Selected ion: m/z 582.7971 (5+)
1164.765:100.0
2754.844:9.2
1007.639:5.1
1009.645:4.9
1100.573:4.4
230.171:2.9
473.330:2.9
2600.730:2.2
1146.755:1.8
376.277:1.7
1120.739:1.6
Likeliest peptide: AAK(+229.16)PK(+229.16)TAK(+229.16)PK(+229.16)AAK(+229.16)PK(+229.16) [60%] or anything else [40%]
Measured neutral mass: 2908.949 Da
Assigned peaks:
cleaved tag: 230.17
y2: 473.33
y1: 376.28

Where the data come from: Sample source (organism): Homo sapiens. Sample conditions: strain: iPSC line with NKX2-1 GFP and SFTPC tdTomato reporters; material: iPSC-derived alveolar epithelial type 2 cells; genotype: doxycycline-inducible KRAS G12D in AAVS1; extract: whole proteome; tmt mix: doxycycline vs vehicle. The proteins were cleaved with trypsin. Instrument of acquisition: Q Exactive HF-X. Fragments with a clear isotope pattern were recalculated as singly charged ions.